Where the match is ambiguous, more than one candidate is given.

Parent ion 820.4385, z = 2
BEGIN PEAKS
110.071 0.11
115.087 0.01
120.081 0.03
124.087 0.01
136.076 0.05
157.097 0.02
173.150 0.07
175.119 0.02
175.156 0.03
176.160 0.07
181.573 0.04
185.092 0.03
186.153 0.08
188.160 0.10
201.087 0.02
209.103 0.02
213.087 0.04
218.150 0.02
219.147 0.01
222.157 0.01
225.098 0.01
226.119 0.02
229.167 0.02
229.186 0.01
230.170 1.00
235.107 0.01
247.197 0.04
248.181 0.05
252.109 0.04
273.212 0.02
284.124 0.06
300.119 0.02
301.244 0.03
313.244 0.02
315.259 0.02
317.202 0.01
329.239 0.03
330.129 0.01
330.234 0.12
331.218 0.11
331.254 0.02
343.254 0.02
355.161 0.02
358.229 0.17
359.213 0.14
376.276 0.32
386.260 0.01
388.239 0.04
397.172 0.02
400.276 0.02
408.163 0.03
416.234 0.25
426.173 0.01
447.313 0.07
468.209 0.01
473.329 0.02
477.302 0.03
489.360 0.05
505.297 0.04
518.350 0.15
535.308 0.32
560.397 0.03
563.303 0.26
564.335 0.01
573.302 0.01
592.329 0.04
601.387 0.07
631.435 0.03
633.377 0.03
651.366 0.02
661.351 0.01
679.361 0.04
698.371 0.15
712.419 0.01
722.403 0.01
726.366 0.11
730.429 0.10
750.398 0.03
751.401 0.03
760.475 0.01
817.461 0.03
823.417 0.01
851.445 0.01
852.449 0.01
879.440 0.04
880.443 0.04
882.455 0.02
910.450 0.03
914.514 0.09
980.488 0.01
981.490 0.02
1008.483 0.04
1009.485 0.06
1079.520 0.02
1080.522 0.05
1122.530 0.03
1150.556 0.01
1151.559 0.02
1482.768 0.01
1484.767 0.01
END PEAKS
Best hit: (+229.16)-EGFYPSPDAAK(+229.16)
How sure: 99%
Modified residues: a TMT 6/10/11-plex tag on the N-terminus and a TMT 6/10/11-plex tag on K11
Formula: C70[13C]8H116N14[15N]2O22
Bonds covered: 10 of 10
Organism: Mus musculus
Neutral mass: 1638.862 Da
Explained peaks: imm. F (120.081), imm. Y (136.076), cleaved tag (230.170), internal-PDA (284.124), internal-SPD (300.119), a1 (331.218), internal-PDAA (355.161), b1 (359.213), y1 (376.276), a2 (388.239), internal-PSPD (397.172), b2 (416.234), y2 (447.313), internal-PSPDA (468.209), y3 (518.350), a3 (535.308), b3 (563.303), y4 (633.377), a4 (698.371), y5-H2O (712.419), b4 (726.366), y5 (730.429), y6 (817.461), b5 (823.417), a6 (882.455), b6 (910.450), y7 (914.514), b8 (1122.530)
Likely interfering peptide: (+229.16)-QFSSAEEAALK(+229.16), charge 2, m/z 819.96; its peaks: y2 (489.360), b2 (505.297), y3 (560.397), b3 (592.329), y4 (631.435), b4 (679.361), b5 (750.398), y5 (760.475), b6 (879.440), b7 (1008.483), b8 (1079.520), b9 (1150.556)

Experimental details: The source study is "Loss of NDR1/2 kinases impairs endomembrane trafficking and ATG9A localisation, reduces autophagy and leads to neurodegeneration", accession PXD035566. Derived from Mus musculus. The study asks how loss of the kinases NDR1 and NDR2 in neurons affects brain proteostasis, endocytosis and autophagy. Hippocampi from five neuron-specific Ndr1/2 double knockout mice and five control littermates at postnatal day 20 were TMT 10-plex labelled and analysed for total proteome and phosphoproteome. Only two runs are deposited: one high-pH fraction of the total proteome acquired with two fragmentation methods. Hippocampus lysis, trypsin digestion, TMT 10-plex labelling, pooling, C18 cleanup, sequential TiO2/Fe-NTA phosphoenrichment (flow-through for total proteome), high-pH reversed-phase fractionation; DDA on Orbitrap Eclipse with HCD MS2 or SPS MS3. The sample: strain: C57BL/6J background; material: hippocampus; time: postnatal day 20; extract: total proteome (phospho-enrichment flow-through), high-pH reversed-phase fraction; tmt mix: 5 control and 5 Ndr1/2 double knockout hippocampi; fraction: high-pH fraction 4. Protease for the digest: trypsin. Acquisition: HCD on Orbitrap Eclipse.